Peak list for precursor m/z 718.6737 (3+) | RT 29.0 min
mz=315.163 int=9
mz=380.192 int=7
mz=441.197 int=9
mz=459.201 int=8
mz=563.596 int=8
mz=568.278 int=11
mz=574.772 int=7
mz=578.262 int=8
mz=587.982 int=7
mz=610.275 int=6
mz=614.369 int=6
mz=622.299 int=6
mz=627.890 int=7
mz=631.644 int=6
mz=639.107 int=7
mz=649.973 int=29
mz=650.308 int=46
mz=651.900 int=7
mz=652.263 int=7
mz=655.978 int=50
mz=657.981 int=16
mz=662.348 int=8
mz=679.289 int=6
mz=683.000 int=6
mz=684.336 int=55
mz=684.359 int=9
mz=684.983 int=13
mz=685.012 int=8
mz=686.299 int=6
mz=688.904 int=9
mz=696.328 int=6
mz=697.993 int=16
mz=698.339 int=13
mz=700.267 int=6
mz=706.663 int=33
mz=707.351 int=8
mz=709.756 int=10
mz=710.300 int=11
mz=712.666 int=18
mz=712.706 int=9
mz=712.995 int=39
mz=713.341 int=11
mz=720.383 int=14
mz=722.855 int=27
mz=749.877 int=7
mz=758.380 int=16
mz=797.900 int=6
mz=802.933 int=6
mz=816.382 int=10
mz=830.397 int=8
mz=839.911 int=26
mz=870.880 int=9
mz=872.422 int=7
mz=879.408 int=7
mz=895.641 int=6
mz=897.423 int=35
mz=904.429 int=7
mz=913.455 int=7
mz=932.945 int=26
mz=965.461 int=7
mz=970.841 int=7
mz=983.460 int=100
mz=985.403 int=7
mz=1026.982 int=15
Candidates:
- TSTADYASFKVTGEN(deam)DKYR (0.80)
Ions assigned: y8 at 983.460; y17^3+ at 655.978; p-NH3^3+ at 712.995; y15^2+ at 897.423; y12^2+ at 722.855; y14^2+ at 839.911; y16^2+ at 932.945; p-H2O^3+ at 712.666; y13^2+ at 758.380; y18^2+ at 1026.982; b7 at 710.300; y13-NH3^2+ at 749.877; y5 at 696.328; y16^3+ at 622.299

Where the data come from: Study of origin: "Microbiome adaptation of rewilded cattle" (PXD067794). The sample was obtained from Bos taurus. Sample details: material: feces; setting: rewilded free-ranging herd, forest and coastal foraging; extract: microbial cell protein, in-gel tryptic digest. The digest was prepared with trypsin. The instrument was timsTOF Pro.